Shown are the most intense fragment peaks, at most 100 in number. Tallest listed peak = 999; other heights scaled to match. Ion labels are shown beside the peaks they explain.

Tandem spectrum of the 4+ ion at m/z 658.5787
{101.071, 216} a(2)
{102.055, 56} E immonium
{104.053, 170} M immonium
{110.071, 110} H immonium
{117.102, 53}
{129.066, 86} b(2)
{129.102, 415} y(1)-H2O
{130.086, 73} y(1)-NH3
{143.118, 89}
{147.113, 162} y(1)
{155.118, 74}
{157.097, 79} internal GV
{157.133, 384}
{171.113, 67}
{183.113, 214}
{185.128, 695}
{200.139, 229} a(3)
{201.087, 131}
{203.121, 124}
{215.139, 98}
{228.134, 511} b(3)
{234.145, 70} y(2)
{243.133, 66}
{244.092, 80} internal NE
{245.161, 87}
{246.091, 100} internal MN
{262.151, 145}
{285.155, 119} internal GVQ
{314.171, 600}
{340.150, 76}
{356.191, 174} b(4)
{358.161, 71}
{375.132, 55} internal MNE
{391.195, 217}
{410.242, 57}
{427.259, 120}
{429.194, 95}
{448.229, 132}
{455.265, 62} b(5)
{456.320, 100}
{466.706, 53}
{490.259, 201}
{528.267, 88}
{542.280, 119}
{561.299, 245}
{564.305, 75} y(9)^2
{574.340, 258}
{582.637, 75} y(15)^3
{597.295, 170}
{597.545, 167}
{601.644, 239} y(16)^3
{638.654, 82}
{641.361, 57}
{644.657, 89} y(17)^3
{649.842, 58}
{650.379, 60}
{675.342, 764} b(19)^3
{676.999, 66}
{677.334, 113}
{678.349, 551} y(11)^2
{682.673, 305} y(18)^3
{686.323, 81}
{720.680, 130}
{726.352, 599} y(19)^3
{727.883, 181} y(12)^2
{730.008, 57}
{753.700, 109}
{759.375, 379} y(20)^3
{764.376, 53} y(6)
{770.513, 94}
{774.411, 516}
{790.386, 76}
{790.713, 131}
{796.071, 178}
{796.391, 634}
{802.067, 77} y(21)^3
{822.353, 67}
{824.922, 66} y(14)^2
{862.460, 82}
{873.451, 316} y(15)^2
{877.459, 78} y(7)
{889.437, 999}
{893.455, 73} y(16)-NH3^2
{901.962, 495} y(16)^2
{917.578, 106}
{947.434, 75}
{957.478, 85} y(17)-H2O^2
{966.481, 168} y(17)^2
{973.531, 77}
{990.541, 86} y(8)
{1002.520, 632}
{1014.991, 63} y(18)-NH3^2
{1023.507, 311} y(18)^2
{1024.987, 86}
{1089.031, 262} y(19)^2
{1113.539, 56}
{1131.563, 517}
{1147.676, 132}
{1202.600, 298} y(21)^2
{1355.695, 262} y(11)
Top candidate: AGVQVMNEGPGHVPMHLIRENMSK
Estimated confidence: very high
Other contenders: none in contention
Molecular formula: C111H183N35O33S3
Calculated mass: 2630.2880 Da
Bond coverage: 18 of 23
Neutral mass: 2630.286 Da

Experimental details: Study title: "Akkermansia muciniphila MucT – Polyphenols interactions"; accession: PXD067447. The sample derives from Akkermansia muciniphila ATCC BAA-835. Conditions of this sample: strain: MucT (ATCC BAA-835); material: cells; medium: basal medium; treatment: vehicle control; time: 21 h. Proteins were digested with trypsin. Peptides were fragmented with HCD and the spectra were recorded on Orbitrap Exploris 480.